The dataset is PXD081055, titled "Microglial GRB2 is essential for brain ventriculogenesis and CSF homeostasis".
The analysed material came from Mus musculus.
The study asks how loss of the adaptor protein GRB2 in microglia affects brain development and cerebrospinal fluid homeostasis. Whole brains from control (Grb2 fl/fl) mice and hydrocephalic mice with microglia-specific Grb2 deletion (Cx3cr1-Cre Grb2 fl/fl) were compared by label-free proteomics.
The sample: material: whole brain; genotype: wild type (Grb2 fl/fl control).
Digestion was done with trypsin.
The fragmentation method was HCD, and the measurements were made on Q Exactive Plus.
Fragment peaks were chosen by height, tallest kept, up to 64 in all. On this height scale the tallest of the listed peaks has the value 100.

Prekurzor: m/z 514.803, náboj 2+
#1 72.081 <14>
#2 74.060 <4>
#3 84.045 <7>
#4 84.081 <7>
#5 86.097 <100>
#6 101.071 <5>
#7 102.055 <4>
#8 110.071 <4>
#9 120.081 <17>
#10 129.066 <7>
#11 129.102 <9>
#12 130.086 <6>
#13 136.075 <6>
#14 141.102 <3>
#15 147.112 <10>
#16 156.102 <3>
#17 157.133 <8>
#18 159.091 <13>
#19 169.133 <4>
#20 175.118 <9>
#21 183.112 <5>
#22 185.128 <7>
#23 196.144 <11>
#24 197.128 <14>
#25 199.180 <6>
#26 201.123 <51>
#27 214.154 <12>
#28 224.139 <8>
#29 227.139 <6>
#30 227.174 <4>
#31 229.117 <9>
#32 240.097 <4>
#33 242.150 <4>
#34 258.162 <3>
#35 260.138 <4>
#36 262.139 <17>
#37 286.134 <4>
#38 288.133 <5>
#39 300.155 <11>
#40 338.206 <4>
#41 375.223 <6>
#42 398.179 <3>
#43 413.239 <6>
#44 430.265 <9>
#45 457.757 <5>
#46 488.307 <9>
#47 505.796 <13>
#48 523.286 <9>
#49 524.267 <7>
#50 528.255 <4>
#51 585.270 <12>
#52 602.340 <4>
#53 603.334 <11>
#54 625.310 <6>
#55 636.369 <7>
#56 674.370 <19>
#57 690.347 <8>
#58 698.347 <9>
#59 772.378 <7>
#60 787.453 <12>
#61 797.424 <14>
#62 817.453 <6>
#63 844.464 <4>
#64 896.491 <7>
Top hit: QLLADLIDK
How sure: firm
Molecular formula: C46H81N11O15
Protein: Plexin-A4 (Plxna4, Q80UG2)
Residues: 1406-1414
Measured neutral mass: 1027.591 Da
Identified fragments:
immonium Q-NH3: 84.045
immonium K-NH3: 84.081
immonium L/I: 86.097
a1: 101.071
y1-H2O: 129.102
y1-NH3: 130.086
y1: 147.112
internal LA-CO: 157.133
internal LA: 185.128
internal LL-CO: 199.180
a2: 214.154
b2-H2O: 224.139
internal LL: 227.174
b2: 242.150
y2: 262.139
internal LAD: 300.155
b3-NH3: 338.206
y3: 375.223
internal LLAD: 413.239
y4: 488.307
precursor-H2O++: 505.796
b5-H2O: 523.286
b5-NH3: 524.267
y5: 603.334
b6-H2O: 636.369
y6: 674.370
y7: 787.453
Likely interfering peptide: DLGATWVVLGHSER/3 at m/z 513.94, with y1 175.118, b2 229.117, y4 528.255, y5 585.270, y7 797.424, y8 896.491